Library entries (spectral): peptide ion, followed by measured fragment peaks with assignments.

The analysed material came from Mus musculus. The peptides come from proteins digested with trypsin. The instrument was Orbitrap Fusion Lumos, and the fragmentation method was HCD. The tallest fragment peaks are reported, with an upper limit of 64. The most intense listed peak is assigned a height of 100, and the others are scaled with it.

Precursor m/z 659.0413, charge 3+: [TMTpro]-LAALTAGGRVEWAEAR
110.071 7
136.076 5
158.092 6 y1-NH3
175.119 33 y1
178.257 9
229.129 7 y2-NH3
230.170 18
232.177 6
246.156 74 y2
305.214 14 whole tag
323.225 8
390.303 8 a1
392.247 6
418.299 31 b1
446.236 5 y4
451.320 12
461.306 6
489.335 12 b2
505.332 8
518.363 7
546.357 80
546.394 8
548.375 5
558.348 6 b9^2
560.373 23 b3
574.389 10
588.366 9
606.379 24
631.445 17
632.315 17 y5
644.700 5
653.370 5 p-NH3^3
672.403 7 b11^2
672.904 8 b11^2 iso1
673.458 12 b4
719.463 12
720.467 15
761.363 7 y6
765.446 6 b12^2
765.944 6 b12^2 iso1
779.411 9 y15^2
779.914 12 y15^2 iso1
790.502 9
791.504 12
800.961 9 b13^2
801.461 10 b13^2 iso1
826.185 5
826.518 13
851.484 8
860.428 10 y7
865.481 24 b14^2
865.985 38 b14^2 iso1
872.974 6
899.481 8
899.982 12
902.487 9
905.550 6
907.989 38
908.490 100
922.989 10
1113.542 12 y10-NH3
1184.565 8
1285.629 8 y12-NH3
1570.823 7
Certainty: near certain

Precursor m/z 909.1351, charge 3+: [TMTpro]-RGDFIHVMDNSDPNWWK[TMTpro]
110.071 25 imm H
159.092 10 imm W
178.262 18
209.140 5 int(HV-CO)
212.103 20 int(PN)
230.171 15
237.135 7 int(HV)
305.215 12 whole tag
317.186 14 b3^2
348.257 13
388.289 9
390.720 6 b4^2
398.183 11 int(PNW)
433.264 11
447.263 11 b5^2
450.319 4
451.321 81 y1
461.315 5 b1
501.795 42
507.280 6 b6-NH3^2
515.792 100 b6^2
517.793 4 y5^2
551.329 8
556.814 4 b7-NH3^2
565.327 35 b7^2
616.339 5 b3-NH3
630.847 9 b8^2
633.365 30 b3
636.398 4
637.401 63 y2
688.361 31 b9^2
731.383 3
745.383 14 b10^2
763.407 5 b4-NH3
780.442 14
788.899 5 b11^2
799.305 6
805.410 4
823.481 30 y3
837.407 6 b12-H2O^2
837.902 12 b12-NH3^2
846.410 40 b12^2
848.496 4
865.523 26 a5
874.449 4
876.496 8 b5-NH3
878.453 4
893.518 29 b5
937.523 7 y4
942.953 4 b14-H2O^2
951.958 7 b14^2
1002.583 7 a6
1013.555 4 b6-NH3
1017.553 5 y5-NH3
1030.577 14 b6
1034.577 46 y5
1101.651 7 a7
1129.643 4 b7
1219.595 4
1375.713 11 b9
1534.693 4
1535.692 7
1674.777 4 b12-NH3
1691.819 17 b12
Certainty: near certain

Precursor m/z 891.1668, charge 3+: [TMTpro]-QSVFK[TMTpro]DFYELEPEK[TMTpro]
120.081 11 imm F
159.092 16
178.257 10
178.267 5
230.170 24
232.177 4
305.215 16 whole tag
316.129 5
317.098 3
334.155 3
388.288 8
406.263 6
433.273 19 b1
448.252 3
451.320 36 y1
474.734 3
482.746 9
483.247 9
505.332 9
520.305 13 b2
521.293 6
548.375 4
556.281 10
556.782 12
576.369 12
580.364 7 y2
591.380 6 a3
599.876 8 b5^2
619.374 11 b3
656.887 5
657.390 32 b6^2
676.413 6
677.416 100 y3
716.927 5
723.358 3
730.924 12 b7^2
736.396 6
766.440 8 b4
788.449 10 y4-H2O
798.458 7
806.460 12 y4
812.455 16 b8^2
850.440 6
862.978 5
876.977 34 b9^2
919.538 11 y5
933.520 18 b10^2
955.504 3
964.484 10
998.040 19 b11^2
1048.587 7 y6
1084.558 4
1111.553 7
1112.553 9
1156.646 5
1157.649 6
1211.653 5 y7
1231.630 3
1256.186 4
1257.683 11
1259.622 8
1313.772 4 b6
1358.718 6 y8
1838.952 4
Certainty: near certain

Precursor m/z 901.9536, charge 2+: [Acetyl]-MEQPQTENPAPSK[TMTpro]
100.818 3
101.675 3
102.055 4 imm E
102.256 2
104.107 4
106.420 3
108.395 4
112.891 3
113.891 3
114.970 3
115.087 4
119.519 3
123.412 3
174.058 11 b1
178.053 15
178.258 53
178.267 14
198.124 7
210.025 11
210.766 5
212.103 7
226.119 35
230.170 13
240.097 15
242.204 4
258.109 11
271.598 5
303.101 10 b2
305.215 12 whole tag
309.155 17 int(PQT-H2O)
320.127 7
323.224 13
327.166 18 int(PQT)
398.145 5
425.241 11
438.080 5
438.198 10
451.319 18 y1
456.208 10 int(PQTE)
457.213 29
459.209 8
514.233 11
537.769 5
538.354 7 y2
538.566 4
547.212 38
549.210 42
570.253 15 int(PQTEN)
582.331 13
635.405 100 y3
706.443 19 y4
803.494 46 y5
918.548 6
1072.513 4
1077.275 5
1203.816 5
1215.968 5
Certainty: near certain

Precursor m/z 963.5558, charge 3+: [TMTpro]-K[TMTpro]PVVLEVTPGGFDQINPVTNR
110.071 17
155.082 9 int(PG)
158.505 8
158.964 12
168.102 14
169.134 9
173.150 8
175.119 31 y1
175.156 9
178.053 9
178.259 91
181.727 8
191.527 9
196.045 8
210.025 9
212.104 47 int(NP)
213.087 11
223.718 9
230.170 35
248.193 10
299.145 12
305.215 28 whole tag
310.675 9
314.268 11
323.225 21
343.135 10
348.257 24
369.262 20 b1^2
372.149 10
388.291 11
393.593 10
447.097 11
451.322 44
467.323 24 b3^2
493.294 11
495.028 10
516.358 16
516.857 41 b4^2
573.399 35 b5^2
582.405 12
586.332 26 y5
637.921 100 b6^2
662.329 15
687.457 36 b7^2
694.424 13
700.374 18 y6
737.516 25 b1
737.981 19 b8^2
813.461 18 y7
905.509 13
924.480 12
941.519 53 y8
998.887 11
1060.480 18
1061.480 21
1160.554 25
1172.705 10
1199.563 10
1317.649 13 y12
1364.734 10
1414.708 62 y13
1515.769 16 y14
1753.038 11
1992.735 11
Certainty: near certain